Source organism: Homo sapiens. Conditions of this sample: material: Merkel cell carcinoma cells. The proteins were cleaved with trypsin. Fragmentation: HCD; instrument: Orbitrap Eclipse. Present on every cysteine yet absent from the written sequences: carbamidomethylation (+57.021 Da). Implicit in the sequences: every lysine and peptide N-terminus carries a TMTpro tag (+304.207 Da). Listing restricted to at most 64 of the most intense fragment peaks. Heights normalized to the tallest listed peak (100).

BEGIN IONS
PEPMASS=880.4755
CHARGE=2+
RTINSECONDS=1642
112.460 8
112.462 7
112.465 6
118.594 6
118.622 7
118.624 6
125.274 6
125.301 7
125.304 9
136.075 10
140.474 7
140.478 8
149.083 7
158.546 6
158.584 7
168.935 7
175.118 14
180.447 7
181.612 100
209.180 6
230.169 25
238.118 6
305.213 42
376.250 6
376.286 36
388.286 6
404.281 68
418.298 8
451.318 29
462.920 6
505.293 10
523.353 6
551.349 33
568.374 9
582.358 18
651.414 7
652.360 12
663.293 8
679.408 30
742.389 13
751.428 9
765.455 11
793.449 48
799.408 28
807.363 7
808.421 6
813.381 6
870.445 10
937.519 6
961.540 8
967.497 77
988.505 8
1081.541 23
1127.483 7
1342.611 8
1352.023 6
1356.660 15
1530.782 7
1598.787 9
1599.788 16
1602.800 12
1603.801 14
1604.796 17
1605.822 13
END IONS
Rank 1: VFQNPAGCMK (confident, 99%)
Mods: only the fixed ones | Calculated monoisotopic mass: 1758.9406 Da | Error: -2.4 ppm | Backbone bonds with an ion: 9 of 9 | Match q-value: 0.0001 | Protein's organism: Homo sapiens
Peak labels:
ion	m/z
y1	451.318
y2	582.358
y3	742.389
y4	799.408
y5	870.445
y6	967.497
y7	1081.541
y9	1356.660
b1	404.281
b2	551.349
b3	679.408
b4	793.449
b6	961.540
a1	376.286
a2	523.353
a3	651.414
a4	765.455
cleaved tag	305.213